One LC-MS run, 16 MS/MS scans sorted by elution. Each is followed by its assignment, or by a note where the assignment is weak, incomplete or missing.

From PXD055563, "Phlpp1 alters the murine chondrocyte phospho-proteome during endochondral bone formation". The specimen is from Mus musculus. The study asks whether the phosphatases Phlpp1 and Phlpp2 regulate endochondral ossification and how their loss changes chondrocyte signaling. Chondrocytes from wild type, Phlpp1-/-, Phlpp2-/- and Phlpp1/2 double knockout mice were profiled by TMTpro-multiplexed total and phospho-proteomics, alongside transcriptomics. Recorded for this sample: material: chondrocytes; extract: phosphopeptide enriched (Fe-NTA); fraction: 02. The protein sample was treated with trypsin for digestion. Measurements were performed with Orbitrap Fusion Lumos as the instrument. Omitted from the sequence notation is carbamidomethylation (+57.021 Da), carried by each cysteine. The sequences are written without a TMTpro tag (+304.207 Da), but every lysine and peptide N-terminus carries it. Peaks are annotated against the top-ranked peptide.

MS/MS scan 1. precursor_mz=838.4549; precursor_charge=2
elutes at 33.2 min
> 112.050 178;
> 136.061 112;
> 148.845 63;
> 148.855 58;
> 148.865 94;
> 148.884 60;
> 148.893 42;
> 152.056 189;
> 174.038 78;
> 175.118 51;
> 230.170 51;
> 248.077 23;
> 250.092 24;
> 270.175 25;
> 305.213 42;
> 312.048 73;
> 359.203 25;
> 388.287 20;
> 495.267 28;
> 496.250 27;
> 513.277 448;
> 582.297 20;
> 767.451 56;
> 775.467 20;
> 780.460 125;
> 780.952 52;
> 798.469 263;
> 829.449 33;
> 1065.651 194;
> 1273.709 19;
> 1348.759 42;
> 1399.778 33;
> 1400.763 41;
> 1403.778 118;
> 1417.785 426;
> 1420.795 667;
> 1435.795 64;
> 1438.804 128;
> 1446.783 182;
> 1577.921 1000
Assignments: y(1) +R at 175.118, y(3) +PS at 359.203, y(5) +PG at 513.277, y(5)-H2O at 495.267, y(5)-NH3 at 496.250, y(6)-H3PO4 at 582.297, b(5)-H3PO4 at 1065.651, p-H2O++ at 829.449, intact tag at 305.213
Best hit: GTTKS(ph)PGPSR
Assignment confidence: 0.90
Mass error: +0.1 ppm
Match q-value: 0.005

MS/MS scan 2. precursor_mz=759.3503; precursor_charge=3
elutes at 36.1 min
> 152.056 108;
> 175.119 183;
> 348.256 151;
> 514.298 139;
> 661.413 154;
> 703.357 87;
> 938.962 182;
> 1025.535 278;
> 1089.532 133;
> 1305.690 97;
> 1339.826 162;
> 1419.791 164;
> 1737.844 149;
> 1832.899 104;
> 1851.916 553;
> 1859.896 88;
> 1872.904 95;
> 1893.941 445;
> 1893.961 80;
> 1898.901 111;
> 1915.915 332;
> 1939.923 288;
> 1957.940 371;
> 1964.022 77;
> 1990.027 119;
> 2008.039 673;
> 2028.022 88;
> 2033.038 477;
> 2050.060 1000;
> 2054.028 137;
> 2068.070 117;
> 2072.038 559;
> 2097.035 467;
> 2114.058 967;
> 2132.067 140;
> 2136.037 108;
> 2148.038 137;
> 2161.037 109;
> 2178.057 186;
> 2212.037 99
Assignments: y(1) +R at 175.119, y(4) +PLE at 514.298, y(8) at 1025.535, b(4)-CH4SO at 703.357
Best hit: EM(ox)ADRM(ox)T(ph)PEREPLER
Assignment confidence: 0.60

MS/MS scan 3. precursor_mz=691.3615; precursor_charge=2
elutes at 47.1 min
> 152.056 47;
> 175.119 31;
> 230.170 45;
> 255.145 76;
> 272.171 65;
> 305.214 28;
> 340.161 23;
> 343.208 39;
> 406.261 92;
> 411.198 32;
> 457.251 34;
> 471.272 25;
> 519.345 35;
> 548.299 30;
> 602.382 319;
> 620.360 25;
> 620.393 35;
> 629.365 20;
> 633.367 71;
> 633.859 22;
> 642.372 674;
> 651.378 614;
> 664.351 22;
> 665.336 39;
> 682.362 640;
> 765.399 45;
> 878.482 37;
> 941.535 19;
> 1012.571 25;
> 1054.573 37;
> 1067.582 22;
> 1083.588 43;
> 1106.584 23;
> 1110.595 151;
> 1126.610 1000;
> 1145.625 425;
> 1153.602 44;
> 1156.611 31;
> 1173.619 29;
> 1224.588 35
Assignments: y(1) +R at 175.119, y(2) +P at 272.171, y(3) +A at 343.208, y(4) +N at 457.251, y(6) +PQ at 682.362, b(1) +T at 406.261, b(2) +I at 519.345, y(2)-NH3 at 255.145, y(6)-NH3 at 665.336, y(7)-H3PO4 at 765.399, y(8)-H3PO4 at 878.482, b(3)-H3PO4 at 602.382, b(6)-H3PO4 at 941.535, b(7)-H3PO4 at 1012.571, p-H3PO4++ at 642.372, internal PQN at 340.161, internal PQNA at 411.198, intact tag at 305.214
Best hit: TIT(ph)PQNAPR
Assignment confidence: 0.99
Mass error: -0.2 ppm
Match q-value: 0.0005

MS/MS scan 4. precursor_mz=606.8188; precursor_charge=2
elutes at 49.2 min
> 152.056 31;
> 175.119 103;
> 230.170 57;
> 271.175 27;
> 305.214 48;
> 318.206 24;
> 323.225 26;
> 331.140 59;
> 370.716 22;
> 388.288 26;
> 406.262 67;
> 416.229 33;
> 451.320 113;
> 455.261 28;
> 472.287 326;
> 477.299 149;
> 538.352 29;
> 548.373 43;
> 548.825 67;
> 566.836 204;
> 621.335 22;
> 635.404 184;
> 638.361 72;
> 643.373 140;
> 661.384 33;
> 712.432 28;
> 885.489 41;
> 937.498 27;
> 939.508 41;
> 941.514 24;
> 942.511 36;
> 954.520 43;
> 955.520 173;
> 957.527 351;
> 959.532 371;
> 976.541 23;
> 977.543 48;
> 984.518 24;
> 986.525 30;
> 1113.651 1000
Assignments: y(1) +R at 175.119, y(4) +PSL at 472.287, b(1) +T at 406.262, b(2) +A at 477.299, y(2)-NH3 at 271.175, y(4)-NH3 at 455.261, y(6)-H3PO4 at 638.361, b(4)-H3PO4 at 643.373, intact tag at 305.214
Best hit: TAPS(ph)PSLR
Assignment confidence: 0.99
Mass error: -0.5 ppm
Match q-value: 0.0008

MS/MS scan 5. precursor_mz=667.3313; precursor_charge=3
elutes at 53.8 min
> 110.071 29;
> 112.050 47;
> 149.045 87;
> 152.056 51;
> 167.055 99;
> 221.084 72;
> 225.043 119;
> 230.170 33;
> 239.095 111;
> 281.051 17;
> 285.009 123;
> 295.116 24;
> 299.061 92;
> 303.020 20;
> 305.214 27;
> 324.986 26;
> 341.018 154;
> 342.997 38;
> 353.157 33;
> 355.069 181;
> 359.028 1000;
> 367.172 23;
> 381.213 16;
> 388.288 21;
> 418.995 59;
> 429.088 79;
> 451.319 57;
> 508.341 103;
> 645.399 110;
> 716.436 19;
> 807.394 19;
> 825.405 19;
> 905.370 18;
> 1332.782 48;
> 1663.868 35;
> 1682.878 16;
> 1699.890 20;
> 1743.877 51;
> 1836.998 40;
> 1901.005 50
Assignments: y(1) +K at 451.319, y(2) +G at 508.341, y(3) +H at 645.399, y(4) +A at 716.436, b(6)-H3PO4 at 825.405, b(6)-H2O at 905.370, imm(H) at 110.071, intact tag at 305.214
Best hit: GS(ph)SYGSLM(ox)TAHGK
Assignment confidence: 0.35
Not ruled out: GSS(ph)YGSLM(ox)TAHGK (prob. 0.35); GSSYGS(ph)LM(ox)TAHGK (prob. 0.10); GSSY(ph)GSLM(ox)TAHGK (prob. 0.05)
Positional isomers that this scan does not fully resolve.

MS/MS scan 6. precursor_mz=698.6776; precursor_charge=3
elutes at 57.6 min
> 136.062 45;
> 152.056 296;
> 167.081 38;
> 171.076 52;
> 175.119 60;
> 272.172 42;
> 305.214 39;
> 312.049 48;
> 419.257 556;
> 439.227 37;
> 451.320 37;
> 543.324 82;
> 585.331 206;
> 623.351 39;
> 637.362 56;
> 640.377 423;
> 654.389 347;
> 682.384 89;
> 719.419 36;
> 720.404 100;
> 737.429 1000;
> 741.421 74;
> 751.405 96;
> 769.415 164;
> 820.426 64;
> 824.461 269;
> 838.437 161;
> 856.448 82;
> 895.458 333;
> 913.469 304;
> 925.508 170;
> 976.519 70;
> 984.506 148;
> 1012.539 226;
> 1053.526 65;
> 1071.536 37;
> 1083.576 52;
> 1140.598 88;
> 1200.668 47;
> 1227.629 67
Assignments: y(1) +R at 175.119, y(5) at 543.324, y(6) +P at 640.377, y(7) +P at 737.429, y(8) +S at 824.461, y(9) +T at 925.508, y(10) +S at 1012.539, y(11) +A at 1083.576, y(12) +G at 1140.598, y(13) +S at 1227.629, b(1) +N at 419.257, y(6)-NH3 at 623.351, y(7)-H2O at 719.419, y(7)-NH3 at 720.404, b(3)-H3PO4 at 585.331, b(4)-H3PO4 at 682.384, b(5)-H3PO4 at 769.415, b(6)-H3PO4 at 856.448, b(7)-H3PO4 at 913.469, b(8)-H3PO4 at 984.506, b(9)-H3PO4 at 1071.536, intact tag at 305.214
Best hit: NPS(ph)PSSGASTSPPGPTLR
Assignment confidence: 0.95
Mass error: -0.3 ppm
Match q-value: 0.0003

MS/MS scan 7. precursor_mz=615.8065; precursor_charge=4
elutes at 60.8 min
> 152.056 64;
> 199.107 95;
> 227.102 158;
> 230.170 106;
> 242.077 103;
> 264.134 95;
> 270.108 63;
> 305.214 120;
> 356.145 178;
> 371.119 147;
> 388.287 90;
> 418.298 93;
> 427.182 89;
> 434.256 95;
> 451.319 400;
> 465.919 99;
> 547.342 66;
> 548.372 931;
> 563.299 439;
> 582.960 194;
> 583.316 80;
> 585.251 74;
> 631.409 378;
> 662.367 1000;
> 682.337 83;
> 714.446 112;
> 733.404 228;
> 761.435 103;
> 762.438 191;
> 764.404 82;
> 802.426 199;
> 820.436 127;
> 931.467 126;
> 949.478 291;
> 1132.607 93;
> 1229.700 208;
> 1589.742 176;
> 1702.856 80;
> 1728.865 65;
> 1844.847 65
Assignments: y(1) +K at 451.319, y(2) +P at 548.372, b(1) +E at 434.256, b(2) +E at 563.299, b(3) +V at 662.367, b(4) +A at 733.404, b(5) +S at 820.436, b(6) +E at 949.478, y(3)-H3PO4 at 631.409, b(5)-H2O at 802.426, b(6)-H2O at 931.467, internal PT at 199.107, internal EP at 227.102, internal EPE at 356.145, internal PEEA at 427.182, internal PEEAAS at 585.251, intact tag at 305.214
Best hit: EEVASEPEEAASPTT(ph)PK
Assignment confidence: 0.85
Not ruled out: EEVASEPEEAAS(ph)PTTPK (prob. 0.10)
Positional isomers that this scan does not fully resolve.
Mass error: +0.1 ppm
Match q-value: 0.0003

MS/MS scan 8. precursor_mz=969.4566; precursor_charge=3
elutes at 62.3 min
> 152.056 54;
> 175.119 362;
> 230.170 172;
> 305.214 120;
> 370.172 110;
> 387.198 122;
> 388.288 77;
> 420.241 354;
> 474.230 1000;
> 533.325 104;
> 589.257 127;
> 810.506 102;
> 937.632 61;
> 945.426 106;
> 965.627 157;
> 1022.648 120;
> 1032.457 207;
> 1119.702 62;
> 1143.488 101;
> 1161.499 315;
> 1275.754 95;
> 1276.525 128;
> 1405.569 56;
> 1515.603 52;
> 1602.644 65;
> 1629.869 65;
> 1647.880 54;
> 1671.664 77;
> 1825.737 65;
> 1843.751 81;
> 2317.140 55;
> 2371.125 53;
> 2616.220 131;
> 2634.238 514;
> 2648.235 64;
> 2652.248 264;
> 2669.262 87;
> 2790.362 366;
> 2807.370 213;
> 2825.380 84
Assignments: y(1) +R at 175.119, y(3) +PD at 387.198, y(4) +S at 474.230, y(5) +D at 589.257, y(9) at 945.426, y(10) +S at 1032.457, y(11) +E at 1161.499, y(12) +D at 1276.525, y(13) +E at 1405.569, b(1) +D at 420.241, b(2) +L at 533.325, b(3) +K at 965.627, b(4) +G at 1022.648, b(5) +P at 1119.702, y(3)-NH3 at 370.172, y(11)-H2O at 1143.488, y(15)-H3PO4 at 1602.644, y(18)-H3PO4 at 1843.751, b(7)-H3PO4 at 1275.754, b(10)-H3PO4 at 1647.880, a(3) at 937.632, intact tag at 305.214
Best hit: DLKGPSS(ph)QEDESGGLEDSPDR
Assignment confidence: 0.70
Not ruled out: DLKGPS(ph)SQEDESGGLEDSPDR (prob. 0.25)
Positional isomers that this scan does not fully resolve.

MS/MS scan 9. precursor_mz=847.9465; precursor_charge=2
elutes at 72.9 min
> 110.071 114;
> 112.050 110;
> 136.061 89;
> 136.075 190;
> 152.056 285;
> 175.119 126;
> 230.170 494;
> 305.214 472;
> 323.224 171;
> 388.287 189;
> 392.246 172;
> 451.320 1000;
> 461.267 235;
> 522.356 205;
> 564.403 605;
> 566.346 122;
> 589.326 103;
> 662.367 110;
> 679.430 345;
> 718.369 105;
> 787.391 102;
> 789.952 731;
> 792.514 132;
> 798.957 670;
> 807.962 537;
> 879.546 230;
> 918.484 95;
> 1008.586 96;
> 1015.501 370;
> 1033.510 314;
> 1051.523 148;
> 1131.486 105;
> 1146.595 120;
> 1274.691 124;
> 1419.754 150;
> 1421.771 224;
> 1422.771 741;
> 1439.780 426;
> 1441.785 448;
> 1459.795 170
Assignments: y(1) +K at 451.320, y(2) +I at 564.403, y(3) +D at 679.430, y(4) +L at 792.514, y(5) +S at 879.546, y(6) +E at 1008.586, b(1) +S at 392.246, b(7) at 1131.486, b(2)-H3PO4 at 461.267, b(3)-H3PO4 at 589.326, b(4)-H3PO4 at 718.369, b(6)-H3PO4 at 918.484, b(7)-H3PO4 at 1033.510, b(8)-H3PO4 at 1146.595, p-H3PO4++ at 798.957, intact tag at 305.214
Best hit: SS(ph)QESLDIK
Assignment confidence: 0.98
Mass error: -0.0 ppm
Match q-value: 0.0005

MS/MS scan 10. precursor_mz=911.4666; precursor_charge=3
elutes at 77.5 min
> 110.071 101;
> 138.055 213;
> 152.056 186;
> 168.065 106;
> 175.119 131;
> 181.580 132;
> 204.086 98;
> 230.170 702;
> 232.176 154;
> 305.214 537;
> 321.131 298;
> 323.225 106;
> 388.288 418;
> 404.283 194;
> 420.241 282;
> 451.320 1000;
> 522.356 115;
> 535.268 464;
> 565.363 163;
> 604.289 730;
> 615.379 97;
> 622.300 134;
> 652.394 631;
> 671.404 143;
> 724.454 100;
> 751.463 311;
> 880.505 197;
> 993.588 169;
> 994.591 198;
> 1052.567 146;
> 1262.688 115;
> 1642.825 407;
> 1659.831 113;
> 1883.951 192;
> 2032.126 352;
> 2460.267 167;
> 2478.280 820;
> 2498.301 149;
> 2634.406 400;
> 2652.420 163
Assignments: y(1) +K at 451.320, y(2) +N at 565.363, y(3) +S at 652.394, y(4) +V at 751.463, y(5) +E at 880.505, y(6) +L at 993.588, b(1) +D at 420.241, b(2) +D at 535.268, b(3) +S at 622.300, b(3)-H2O at 604.289, b(6)-H2O at 1262.688, b(11)-H3PO4 at 1883.951, intact tag at 305.214, y(6) isotope at 994.591
Best hit: DDSPKEYT(ph)DLEVSNK
Assignment confidence: 0.50
Not ruled out: DDS(ph)PKEYTDLEVSNK (prob. 0.45)
Positional isomers that this scan does not fully resolve.

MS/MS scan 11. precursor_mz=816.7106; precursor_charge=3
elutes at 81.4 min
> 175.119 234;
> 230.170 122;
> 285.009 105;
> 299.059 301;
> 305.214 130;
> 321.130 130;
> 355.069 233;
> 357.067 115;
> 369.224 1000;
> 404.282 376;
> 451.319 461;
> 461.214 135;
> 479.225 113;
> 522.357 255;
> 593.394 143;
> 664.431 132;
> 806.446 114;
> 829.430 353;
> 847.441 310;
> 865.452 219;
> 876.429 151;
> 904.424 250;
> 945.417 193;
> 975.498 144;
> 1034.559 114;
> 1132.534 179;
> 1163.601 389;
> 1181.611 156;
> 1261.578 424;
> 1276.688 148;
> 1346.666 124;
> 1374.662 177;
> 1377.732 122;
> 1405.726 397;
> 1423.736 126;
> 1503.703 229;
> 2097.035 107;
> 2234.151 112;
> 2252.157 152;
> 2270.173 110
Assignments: y(1) +R at 175.119, y(3) +PP at 369.224, y(8) at 945.417, b(4) at 904.424, b(6) +VE at 1132.534, b(7) +E at 1261.578, b(8) +I at 1374.662, b(9) +E at 1503.703, y(8)-H3PO4 at 847.441, b(4)-H3PO4 at 806.446, b(6)-H3PO4 at 1034.559, b(7)-H3PO4 at 1163.601, b(8)-H3PO4 at 1276.688, b(9)-H3PO4 at 1405.726, a(4) at 876.429, a(8) at 1346.666, intact tag at 305.214
Best hit: RS(ph)FEVEEIEPPNST(ph)PPR
Assignment confidence: 0.70
Not ruled out: RS(ph)FEVEEIEPPNS(ph)TPPR (prob. 0.20)
Positional isomers that this scan does not fully resolve.

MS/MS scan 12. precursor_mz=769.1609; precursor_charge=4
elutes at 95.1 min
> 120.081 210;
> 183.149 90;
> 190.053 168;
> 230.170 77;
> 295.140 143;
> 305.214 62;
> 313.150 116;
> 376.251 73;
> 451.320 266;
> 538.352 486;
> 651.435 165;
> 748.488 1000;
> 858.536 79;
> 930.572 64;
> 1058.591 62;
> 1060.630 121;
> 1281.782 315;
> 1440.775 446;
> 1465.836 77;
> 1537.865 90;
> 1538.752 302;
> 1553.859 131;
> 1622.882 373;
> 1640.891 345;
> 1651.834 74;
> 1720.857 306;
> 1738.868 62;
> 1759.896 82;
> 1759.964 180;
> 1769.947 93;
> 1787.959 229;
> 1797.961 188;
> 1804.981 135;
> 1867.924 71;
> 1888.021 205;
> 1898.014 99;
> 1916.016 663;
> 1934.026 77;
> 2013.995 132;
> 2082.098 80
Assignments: y(1) +K at 451.320, y(2) +S at 538.352, y(3) +L at 651.435, y(4) +P at 748.488, y(7) +PSQ at 1060.630, b(1) +A at 376.251, b(12) at 1538.752, b(13) +L at 1651.834, b(14) +S at 1738.868, b(16) +FQ at 2013.995, y(5)-H2O at 858.536, b(8)-H3PO4 at 1058.591, b(12)-H3PO4 at 1440.775, b(13)-H3PO4 at 1553.859, b(14)-H3PO4 at 1640.891, b(14)-H2O at 1720.857, b(15)-H3PO4 at 1787.959, b(15)-H2O at 1867.924, b(16)-H3PO4 at 1916.016, internal QPS-H2O at 295.140, internal QPS at 313.150, imm(F) at 120.081, intact tag at 305.214
Best hit: AIS(ph)SEGARPAVDLSFQPSQPLSK
Assignment confidence: 0.60
Not ruled out: AISS(ph)EGARPAVDLSFQPSQPLSK (prob. 0.35)
Positional isomers that this scan does not fully resolve.

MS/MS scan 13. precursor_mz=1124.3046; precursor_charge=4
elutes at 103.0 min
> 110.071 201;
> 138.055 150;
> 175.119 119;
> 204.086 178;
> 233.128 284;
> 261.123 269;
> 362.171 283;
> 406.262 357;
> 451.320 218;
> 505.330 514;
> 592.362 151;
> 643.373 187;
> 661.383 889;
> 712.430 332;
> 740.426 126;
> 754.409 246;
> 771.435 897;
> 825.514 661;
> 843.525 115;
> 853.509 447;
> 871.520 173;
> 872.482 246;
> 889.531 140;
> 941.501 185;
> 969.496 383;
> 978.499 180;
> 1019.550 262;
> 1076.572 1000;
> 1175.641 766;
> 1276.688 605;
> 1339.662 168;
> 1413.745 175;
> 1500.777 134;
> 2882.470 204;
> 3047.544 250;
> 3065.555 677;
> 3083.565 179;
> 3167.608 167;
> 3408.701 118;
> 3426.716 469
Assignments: y(1) +R at 175.119, y(7) at 771.435, y(8) +T at 872.482, y(9) +F at 1019.550, y(10) +G at 1076.572, y(11) +V at 1175.641, y(12) +T at 1276.688, y(13) +H at 1413.745, y(14) +S at 1500.777, b(1) +T at 406.262, b(2) +V at 505.330, b(3) +S at 592.362, b(6) +S(ph)PI at 969.496, y(7)-NH3 at 754.409, y(28)-H2O at 2882.470, y(31)-H3PO4 at 3167.608, b(4)-H3PO4 at 661.383, b(6)-H3PO4 at 871.520, a(6) at 941.501, internal PY-CO at 233.128, internal PY at 261.123, imm(H) at 110.071
Best hit: TVSS(ph)PIPYT(ph)PSPSSSRPISPGLSYASHTVGFTPPTSLTR
Assignment confidence: 0.75
Not ruled out: TVSS(ph)PIPY(ph)TPSPSSSRPISPGLSYASHTVGFTPPTSLTR (prob. 0.10)
Positional isomers that this scan does not fully resolve.

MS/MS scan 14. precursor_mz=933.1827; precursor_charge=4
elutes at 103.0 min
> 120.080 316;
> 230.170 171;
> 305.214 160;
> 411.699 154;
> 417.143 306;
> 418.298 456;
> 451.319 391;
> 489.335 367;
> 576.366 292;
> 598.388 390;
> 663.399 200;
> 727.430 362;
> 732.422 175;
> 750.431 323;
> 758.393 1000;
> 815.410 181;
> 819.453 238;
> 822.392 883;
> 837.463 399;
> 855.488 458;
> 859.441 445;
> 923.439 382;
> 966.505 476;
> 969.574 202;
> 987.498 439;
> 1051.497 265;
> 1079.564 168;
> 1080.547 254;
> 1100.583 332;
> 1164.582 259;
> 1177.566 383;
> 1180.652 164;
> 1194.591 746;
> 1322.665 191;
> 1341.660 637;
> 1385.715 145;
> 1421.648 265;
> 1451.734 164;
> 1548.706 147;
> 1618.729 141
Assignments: y(6) at 822.392, y(6)++ at 411.699, y(7) +T at 923.439, y(8) +Q at 1051.497, y(9) +L at 1164.582, b(1) +I at 418.298, b(2) +A at 489.335, b(3) +S at 576.366, b(4) +S at 663.399, b(5) +S at 750.431, b(6) +S at 837.463, b(7) +E at 966.505, b(8) +N at 1080.547, b(9) +N at 1194.591, b(10) +F at 1341.660, y(6)-CH4SO at 758.393, y(7)-CH4SO at 859.441, y(8)-CH4SO at 987.498, y(9)-CH4SO at 1100.583, y(12)-CH4SO at 1385.715, b(5)-H2O at 732.422, b(6)-H2O at 819.453, b(9)-NH3 at 1177.566, internal PM(ox)GD at 417.143, imm(F) at 120.080, intact tag at 305.214
Best hit: IASSSSENNFLSGS(ph)PSSPM(ox)GDILQTPQFQM(ox)R
Assignment confidence: 0.35
Not ruled out: IASSSSENNFLSGSPSS(ph)PM(ox)GDILQTPQFQM(ox)R (prob. 0.35); IASSSSENNFLS(ph)GSPSSPM(ox)GDILQTPQFQM(ox)R (prob. 0.10); IASSSSENNFLSGSPS(ph)SPM(ox)GDILQTPQFQM(ox)R (prob. 0.10)
Positional isomers that this scan does not fully resolve.

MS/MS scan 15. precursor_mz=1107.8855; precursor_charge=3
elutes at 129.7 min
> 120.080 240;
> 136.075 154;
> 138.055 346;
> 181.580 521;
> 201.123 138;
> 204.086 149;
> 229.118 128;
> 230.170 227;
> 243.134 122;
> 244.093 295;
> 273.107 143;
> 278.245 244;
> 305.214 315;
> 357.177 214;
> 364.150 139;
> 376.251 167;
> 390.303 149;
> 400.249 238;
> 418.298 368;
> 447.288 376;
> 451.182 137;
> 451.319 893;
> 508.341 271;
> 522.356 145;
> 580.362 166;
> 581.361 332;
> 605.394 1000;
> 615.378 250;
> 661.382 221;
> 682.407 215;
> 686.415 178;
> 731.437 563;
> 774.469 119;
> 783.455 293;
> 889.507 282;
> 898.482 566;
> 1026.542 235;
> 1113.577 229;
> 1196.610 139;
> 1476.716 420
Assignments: y(1) +K at 451.319, y(2) +G at 508.341, y(3) +P at 605.394, b(1) +L at 418.298, b(2) +Y at 581.361, b(3) +T at 682.407, b(4) +T at 783.455, b(5) +D at 898.482, b(6) +Q at 1026.542, b(7) +S at 1113.577, b(10) +TFD at 1476.716, y(5)-H3PO4 at 731.437, y(7)-H3PO4 at 889.507, b(8)-H2O at 1196.610, a(1) at 390.303, internal DI-CO at 201.123, internal DI at 229.118, internal LE at 243.134, internal DQ at 244.093, internal LQD at 357.177, internal TFD at 364.150, internal STFD at 451.182, imm(F) at 120.080, imm(Y) at 136.075, intact tag at 305.214
Best hit: LYTTDQSTFDILQDLEFSAGS(ph)PGK
Assignment confidence: 0.99
Mass error: -0.1 ppm

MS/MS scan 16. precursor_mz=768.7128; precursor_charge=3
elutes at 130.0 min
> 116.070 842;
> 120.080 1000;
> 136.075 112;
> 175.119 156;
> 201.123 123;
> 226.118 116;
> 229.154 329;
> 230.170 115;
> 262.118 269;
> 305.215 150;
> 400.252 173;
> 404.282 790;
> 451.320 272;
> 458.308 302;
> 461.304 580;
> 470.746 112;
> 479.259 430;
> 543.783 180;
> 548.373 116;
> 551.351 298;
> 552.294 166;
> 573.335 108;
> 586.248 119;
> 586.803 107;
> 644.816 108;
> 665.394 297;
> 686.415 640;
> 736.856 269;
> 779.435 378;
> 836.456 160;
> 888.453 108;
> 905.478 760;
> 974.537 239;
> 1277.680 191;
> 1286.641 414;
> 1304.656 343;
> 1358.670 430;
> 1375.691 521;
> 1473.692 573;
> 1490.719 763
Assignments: y(1) +P at 116.070, y(2) +L at 229.154, b(1) +V at 404.282, b(2) +F at 551.351, b(3) +N at 665.394, b(4) +N at 779.435, b(5) +G at 836.456, b(6)-H3PO4 at 905.478, b(10)-H3PO4 at 1304.656, b(11)-H3PO4 at 1375.691, b(12)-H3PO4 at 1490.719, internal FN at 262.118, internal PTSNAD at 586.248, imm(F) at 120.080, intact tag at 305.215
Best hit: VFNNGS(ph)PTSNADFNLILP
Assignment confidence: 0.95
Mass error: +0.3 ppm
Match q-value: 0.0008